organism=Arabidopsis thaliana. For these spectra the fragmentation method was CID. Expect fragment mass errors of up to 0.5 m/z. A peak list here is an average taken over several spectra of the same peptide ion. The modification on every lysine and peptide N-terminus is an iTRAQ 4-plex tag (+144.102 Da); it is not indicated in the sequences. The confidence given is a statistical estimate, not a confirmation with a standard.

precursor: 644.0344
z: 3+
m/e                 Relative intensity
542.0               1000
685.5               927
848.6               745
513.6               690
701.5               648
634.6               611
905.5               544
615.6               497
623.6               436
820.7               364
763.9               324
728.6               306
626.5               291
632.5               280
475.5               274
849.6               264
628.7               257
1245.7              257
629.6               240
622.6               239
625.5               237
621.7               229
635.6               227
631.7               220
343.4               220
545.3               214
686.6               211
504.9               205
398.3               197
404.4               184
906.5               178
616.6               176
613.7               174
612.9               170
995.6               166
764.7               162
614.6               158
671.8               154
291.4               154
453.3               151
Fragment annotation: y1 291.4; y5^2 343.4; b3-H2O 398.3; y2 404.4; b8^2 453.3; y3 475.5; y8^2 513.6; y9^2 542.0; y10^2 615.6; b11^2 623.6; b12^2 671.8; y5 685.5; y5 iso1 686.6; b6 701.5; b13^2 728.6; b14^2 763.9; b15^2 820.7; b7 848.6; b7 iso1 849.6; b8 905.5; b8 iso1 906.5; b11 1245.7
Assignment: LASGEVFGPDQPIALK - 0.90
Modified residues: only the fixed ones; Molecular formula: C83[13C]6H144N20[15N]2O25; Share of listed intensity explained: 67%; Organism: Arabidopsis thaliana; Stretches of unproven order: L1-V6, P9-Q11